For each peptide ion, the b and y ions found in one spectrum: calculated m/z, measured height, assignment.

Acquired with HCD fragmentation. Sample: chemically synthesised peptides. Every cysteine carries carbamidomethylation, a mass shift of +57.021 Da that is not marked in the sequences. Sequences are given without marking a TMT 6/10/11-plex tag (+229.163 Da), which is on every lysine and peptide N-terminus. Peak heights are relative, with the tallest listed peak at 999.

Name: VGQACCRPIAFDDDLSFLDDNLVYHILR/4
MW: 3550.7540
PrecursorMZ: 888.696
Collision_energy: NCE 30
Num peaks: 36
175.12 157 y1
269.68 79 y4^2
288.20 135 y2
329.24 34 b1
351.21 90 y5^2
400.74 45 y6^2
401.29 135 y3
457.28 45 y7^2
514.31 135 y8^2
531.26 79 b7^2
538.35 281 y4
571.82 90 y9^2
629.33 56 y10^2
636.33 157 b9^2
671.85 157 b10^2
685.88 90 y11^2
701.41 584 y5
745.39 247 b5
759.41 101 y12^2
800.48 528 y6
802.90 270 b12^2
860.41 225 b13^2
913.56 157 y7
917.92 999 b14^2
974.47 471 b15^2
1017.98 685 b16^2
1027.60 191 y8
1051.17 67 b25^3
1091.52 517 b17^2
1142.63 180 y9
1148.06 90 b18^2
1205.57 112 b19^2
1257.66 584 y10
1263.09 202 b20^2
1320.11 157 b21^2
1370.74 191 y11

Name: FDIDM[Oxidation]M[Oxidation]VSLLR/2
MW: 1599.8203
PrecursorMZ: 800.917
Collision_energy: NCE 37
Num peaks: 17
175.12 759 y1
288.20 70 y2
377.24 270 b1
401.29 110 y3
488.32 130 y4
492.27 989 b2
587.39 170 y5
605.35 210 b3
720.38 999 b4
734.42 60 y6
867.41 110 b5
881.46 30 y7
996.49 20 y8
1014.45 30 b6
1109.57 10 y9
1113.52 10 b7
1200.55 10 b8

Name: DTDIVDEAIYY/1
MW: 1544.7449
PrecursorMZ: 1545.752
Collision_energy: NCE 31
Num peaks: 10
345.20 90 b1
446.24 50 b2
561.27 779 b3
674.36 420 b4
773.42 330 b5
888.45 869 b6
1017.49 759 b7
1088.53 999 b8
1201.61 410 b9
1364.68 100 b10

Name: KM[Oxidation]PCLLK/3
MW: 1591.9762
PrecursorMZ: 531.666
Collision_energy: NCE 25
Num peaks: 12
294.22 260 b1^2
367.74 999 b2^2
376.28 458 y1
430.27 323 y5^2
489.36 635 y2
496.28 260 b4^2
503.78 104 y6^2
552.82 406 b5^2
602.44 302 y3
609.36 281 b6^2
734.46 156 b2
859.53 749 y5

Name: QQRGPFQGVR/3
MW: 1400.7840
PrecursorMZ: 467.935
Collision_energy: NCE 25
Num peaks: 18
175.12 719 y1
321.70 480 b3^2
331.21 170 y3
350.21 140 b4^2
352.20 180 y6^2
358.23 110 b1
380.71 70 y7^2
398.73 30 b5^2
459.27 220 y4
472.27 110 b6^2
486.29 80 b2
522.79 110 y9^2
536.30 170 b7^2
564.81 579 b8^2
606.34 180 y5
614.34 999 b9^2
703.39 220 y6
760.41 430 y7

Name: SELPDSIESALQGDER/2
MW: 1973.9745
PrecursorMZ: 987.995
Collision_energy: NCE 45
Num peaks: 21
175.12 470 y1
304.16 789 y2
317.20 500 b1
419.19 30 y3
446.24 999 b2
476.21 30 y4
559.33 360 b3
604.27 30 y5
656.38 10 b4
717.35 20 y6
771.41 230 b5
788.39 30 y7
858.44 170 b6
875.42 70 y8
971.52 20 b7
1004.46 20 y9
1100.57 30 b8
1117.55 10 y10
1187.60 20 b9
1204.58 60 y11
1416.66 20 y13

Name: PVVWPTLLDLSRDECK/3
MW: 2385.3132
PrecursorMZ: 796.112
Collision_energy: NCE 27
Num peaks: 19
376.28 80 y1
426.29 200 b2
512.26 40 y6^2
525.36 293 b3
536.31 173 y2
568.80 999 y7^2
626.31 53 y8^2
665.35 133 y3
711.44 213 b4
780.38 93 y4
789.92 67 y11^2
803.98 93 b12^2
838.45 426 y12^2
861.49 226 b13^2
926.01 93 b14^2
931.49 373 y13^2
981.02 160 y14^2
1030.56 40 y15^2
1250.73 133 b9

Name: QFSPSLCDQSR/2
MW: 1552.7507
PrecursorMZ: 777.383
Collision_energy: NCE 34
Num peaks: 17
175.12 260 y1
262.15 70 y2
358.23 839 b1
390.21 999 y3
505.24 30 y4
505.30 330 b2
592.33 430 b3
665.27 40 y5
776.41 140 b5
865.38 30 y7
889.50 110 b6
962.44 200 y8
1049.47 140 y9
1164.56 150 b8
1196.54 180 y10
1292.61 20 b9
1379.65 30 b10

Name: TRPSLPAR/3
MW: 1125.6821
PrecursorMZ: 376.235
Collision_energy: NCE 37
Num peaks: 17
172.11 120 y3^2
175.12 999 y1
244.16 200 b2^2
246.16 110 y2
292.69 90 b3^2
320.69 60 y6^2
331.22 120 b1
336.21 200 b4^2
343.21 859 y3
392.75 300 b5^2
441.27 190 b6^2
456.29 150 y4
476.79 120 b7^2
543.32 210 y5
640.38 529 y6
671.40 30 b4
784.49 40 b5

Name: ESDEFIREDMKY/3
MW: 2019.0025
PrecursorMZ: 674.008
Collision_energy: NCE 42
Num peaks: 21
182.08 20 y1
359.21 300 b1
446.24 120 b2
535.78 30 y6^2
539.34 220 y2
553.79 80 b7^2
561.27 999 b3
618.31 30 b8^2
665.85 80 y8^2
670.38 340 y3
675.82 300 b9^2
690.31 879 b4
730.38 140 y9^2
741.34 20 b10^2
785.41 140 y4
787.89 10 y10^2
831.41 60 y11^2
837.38 410 b5
914.45 150 y5
950.47 100 b6
1350.64 20 b9